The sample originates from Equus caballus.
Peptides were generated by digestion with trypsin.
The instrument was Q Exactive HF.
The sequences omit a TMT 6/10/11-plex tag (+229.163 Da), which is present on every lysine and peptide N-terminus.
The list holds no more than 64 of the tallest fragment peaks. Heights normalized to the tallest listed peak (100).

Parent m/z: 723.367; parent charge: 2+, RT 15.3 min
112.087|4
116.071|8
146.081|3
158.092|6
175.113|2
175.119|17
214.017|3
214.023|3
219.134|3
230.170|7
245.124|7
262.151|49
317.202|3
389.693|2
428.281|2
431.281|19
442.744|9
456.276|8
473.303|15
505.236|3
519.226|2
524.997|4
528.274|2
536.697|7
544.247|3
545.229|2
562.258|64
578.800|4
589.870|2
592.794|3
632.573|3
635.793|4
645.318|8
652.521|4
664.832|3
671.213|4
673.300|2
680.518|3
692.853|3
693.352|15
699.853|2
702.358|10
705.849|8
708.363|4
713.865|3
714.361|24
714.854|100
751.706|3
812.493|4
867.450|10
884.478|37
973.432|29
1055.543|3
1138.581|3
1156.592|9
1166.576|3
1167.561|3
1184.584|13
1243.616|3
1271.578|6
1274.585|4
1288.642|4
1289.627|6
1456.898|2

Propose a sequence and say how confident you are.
{"SRPGAADGGGESR": "99%"}

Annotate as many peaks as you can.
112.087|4 imm R-NH3
116.071|8 none
146.081|3 none
158.092|6 y1-NH3
175.113|2 none
175.119|17 y1
214.017|3 none
214.023|3 none
219.134|3 none
230.170|7 cleaved tag
245.124|7 y2-NH3
262.151|49 y2
317.202|3 b1
389.693|2 none
428.281|2 none
431.281|19 none
442.744|9 b7²⁺
456.276|8 b2-NH3
473.303|15 b2
505.236|3 y5
519.226|2 none
524.997|4 none
528.274|2 b10²⁺
536.697|7 none
544.247|3 y6-H2O
545.229|2 y6-NH3
562.258|64 y6
578.800|4 none
589.870|2 none
592.794|3 b11²⁺
632.573|3 none
635.793|4 none
645.318|8 none
652.521|4 none
664.832|3 none
671.213|4 none
673.300|2 none
680.518|3 none
692.853|3 none
693.352|15 none
699.853|2 none
702.358|10 none
705.849|8 none
708.363|4 none
713.865|3 none
714.361|24 p-H2O²⁺
714.854|100 p-NH3²⁺
751.706|3 none
812.493|4 none
867.450|10 b7-NH3
884.478|37 b7
973.432|29 y11
1055.543|3 b10
1138.581|3 none
1156.592|9 a11
1166.576|3 b11-H2O
1167.561|3 b11-NH3
1184.584|13 b11
1243.616|3 none
1271.578|6 none
1274.585|4 none
1288.642|4 none
1289.627|6 none
1456.898|2 none

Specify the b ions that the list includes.
b1, b2, b7, b10 and b11.